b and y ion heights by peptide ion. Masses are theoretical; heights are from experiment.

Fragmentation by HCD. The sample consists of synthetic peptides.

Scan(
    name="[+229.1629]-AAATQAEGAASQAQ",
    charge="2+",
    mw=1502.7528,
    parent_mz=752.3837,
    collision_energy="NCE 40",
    m_z=np.array([147.076,218.114,301.207,346.172,372.244,433.204,443.282,544.329,672.388,743.425,872.468,929.489,1000.526,1071.563,1158.595]),
    i=np.array([54,39,22,2,14,2,65,50,100,51,31,36,23,8,3]),
    assignment=["y1+","y2+","b1+","y3+","b2+","y4+","b3+","b4+","b5+","b6+","b7+","b8+","b9+","b10+","b11+"]
)

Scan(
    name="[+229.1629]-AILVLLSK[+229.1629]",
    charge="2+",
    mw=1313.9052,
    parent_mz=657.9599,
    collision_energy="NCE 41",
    m_z=np.array([301.207,376.276,414.291,463.308,527.375,576.392,626.444,689.476,739.528,788.544,852.612,901.628,939.644,1014.712]),
    i=np.array([88,29,82,54,100,47,82,52,52,34,19,26,4,14]),
    assignment=["b1+","y1+","b2+","y2+","b3+","y3+","b4+","y4+","b5+","y5+","b6+","y6+","b7+","y7+"]
)

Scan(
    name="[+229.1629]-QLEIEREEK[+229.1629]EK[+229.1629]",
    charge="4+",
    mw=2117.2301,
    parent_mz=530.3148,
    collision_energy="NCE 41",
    m_z=np.array([358.229,376.276,426.259,431.792,469.273,471.313,496.313,499.795,505.318,506.968,538.647,549.982,560.834,564.317,581.661,587.677,600.355,628.838,638.885,703.406,713.440,759.948,824.470,842.482,871.988,881.012,1120.661,1256.668]),
    i=np.array([62,25,22,24,3,50,25,9,19,36,2,3,47,5,4,37,100,9,4,3,22,5,8,17,1,20,2,2]),
    assignment=["b1+","y1+","y6+++","y3++","y7+++","b2+","y4++","b6++","y2+","y8+++","b9+++","y9+++","y5++","b7++","b10+++","y10+++","b3+","b8++","y6++","y7++","b4+","y8++","y9++","b5+","b10++","y10++","y5+","b8+"]
)

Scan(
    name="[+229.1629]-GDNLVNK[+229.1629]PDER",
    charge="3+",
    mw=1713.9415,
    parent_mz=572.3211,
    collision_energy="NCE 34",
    m_z=np.array([175.119,287.192,304.162,402.219,419.188,437.253,494.275,516.262,543.809,600.351,629.346,657.372,706.401,714.886,728.414,770.922,842.457,987.542]),
    i=np.array([60,2,100,27,1,5,8,26,4,55,19,26,94,2,5,38,3,5]),
    assignment=["y1+","b1+","y2+","b2+","y3+","y5++","y6++","b3+","y7++","y8++","b4+","y9++","b9++","y10++","b5+","b10++","b6+","y6+"]
)

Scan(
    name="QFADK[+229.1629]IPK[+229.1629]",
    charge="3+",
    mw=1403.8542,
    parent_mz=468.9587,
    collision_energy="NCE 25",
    m_z=np.array([237.168,276.134,347.171,376.276,410.232,466.774,472.339,473.328,515.300,529.852,565.371,638.905]),
    i=np.array([11,4,1,22,6,7,11,100,1,9,34,5]),
    assignment=["y2++","b2+","b3+","y1+","b5++","b6++","y4++","y2+","b7++","y5++","y6++","y7++"]
)

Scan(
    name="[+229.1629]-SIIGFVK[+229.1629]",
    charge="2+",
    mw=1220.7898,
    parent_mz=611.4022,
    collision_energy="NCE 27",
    m_z=np.array([317.202,376.276,430.286,475.344,543.370,600.392,622.413,679.434,747.460,792.518,846.529,905.602]),
    i=np.array([52,67,92,30,93,25,26,100,28,55,23,26]),
    assignment=["b1+","y1+","b2+","y2+","b3+","b4+","y3+","y4+","b5+","y5+","b6+","y6+"]
)

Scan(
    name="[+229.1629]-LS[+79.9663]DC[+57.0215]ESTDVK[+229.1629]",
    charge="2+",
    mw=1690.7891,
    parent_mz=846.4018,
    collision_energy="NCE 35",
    m_z=np.array([343.254,376.276,475.344,510.253,590.371,625.280,691.419,778.451,907.493,914.353,1067.524,1182.551,1217.459]),
    i=np.array([32,52,100,3,12,9,8,16,5,3,23,8,6]),
    assignment=["b1+","y1+","y2+","b2+","y3+","b3+","y4+","y5+","y6+","b5+","y7+","y8+","b8+"]
)